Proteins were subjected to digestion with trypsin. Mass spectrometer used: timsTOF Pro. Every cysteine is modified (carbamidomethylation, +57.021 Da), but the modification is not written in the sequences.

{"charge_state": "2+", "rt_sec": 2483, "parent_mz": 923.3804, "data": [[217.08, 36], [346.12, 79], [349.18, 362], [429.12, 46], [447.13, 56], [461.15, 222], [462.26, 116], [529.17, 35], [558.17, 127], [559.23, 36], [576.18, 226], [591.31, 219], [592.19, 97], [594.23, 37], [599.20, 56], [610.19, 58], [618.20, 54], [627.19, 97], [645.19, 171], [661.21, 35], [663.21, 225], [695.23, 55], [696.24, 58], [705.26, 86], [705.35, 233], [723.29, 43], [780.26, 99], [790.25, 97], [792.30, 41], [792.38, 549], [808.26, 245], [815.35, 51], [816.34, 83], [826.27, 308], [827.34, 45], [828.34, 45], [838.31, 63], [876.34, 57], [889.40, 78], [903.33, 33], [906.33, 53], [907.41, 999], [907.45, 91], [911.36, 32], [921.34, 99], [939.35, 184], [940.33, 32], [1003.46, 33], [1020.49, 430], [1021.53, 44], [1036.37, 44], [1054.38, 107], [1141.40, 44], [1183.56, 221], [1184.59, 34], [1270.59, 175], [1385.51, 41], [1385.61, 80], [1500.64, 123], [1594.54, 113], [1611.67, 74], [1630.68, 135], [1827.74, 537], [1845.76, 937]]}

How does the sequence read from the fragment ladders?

Neutral precursor mass: 1844.746 Da, from m/z 923.3804 at charge 2+.

y series, reading in from the C-terminus, initial value water plus a proton (19.018):
y 349.18: +330.16 = an unread stretch
y 462.26: +113.08 = L/I
y 591.31: +129.05 = E
y 705.35: +114.04 = N
y 792.38: +87.03 = S
y 907.41: +115.03 = D
y 1020.49: +113.08 = L/I
y 1183.56: +163.07 = Y
y 1270.59: +87.03 = S
y 1385.61: +115.02 = D
y 1500.64: +115.03 = D
Final y -> MH+: 345.11 = an unread stretch

b series, reading in from the N-terminus, initial value a proton (1.007):
b2 217.08: +216.07 = a gap that could be D + T, or E + S
b3 346.12: +129.04 = E
b4 461.15: +115.03 = D
b5 576.18: +115.03 = D
b6 663.21: +87.03 = S
b7 826.27: +163.06 = Y
b8 939.35: +113.08 = L/I
b9 1054.38: +115.03 = D
b10 1141.40: +87.02 = S

These steps get as far as <216.07>EDDSYLDSNEL<330.16>, leaving the gaps open. Read L as L or I.

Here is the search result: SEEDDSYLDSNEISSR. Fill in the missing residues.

216.07: SE, 216.075 by calculation
330.16: SSR, 330.165 by calculation
Its calculated mass is 1844.755 Da, and the precursor gives 1844.746.

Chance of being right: 0.99
Annotation: 907.41: y8+, 1845.76: prec+, 792.38: y7+, 1020.49: y9+, 349.18: y3+, 826.27: b7+, 808.26: b7-H2O+, 705.35: y6+, 576.18: b5+, 663.21: b6+, 461.15: b4+, 1183.56: y10+, 591.31: y5+, 939.35: b8+, 1270.59: y11+, 645.19: b6-H2O+, 558.17: b5-H2O+, 1500.64: y13+, 462.26: y4+, 1054.38: b9+, 921.34: b8-H2O+, 1385.61: y12+, 346.12: b3+, 889.40: y8-H2O+, 1611.67: y14-H2O+, 447.13: internal EDDS, 815.35: y14++, 1036.37: b9-H2O+, 1141.40: b10+, 217.08: b2+, 1003.46: y9-NH3+, 911.36: a8+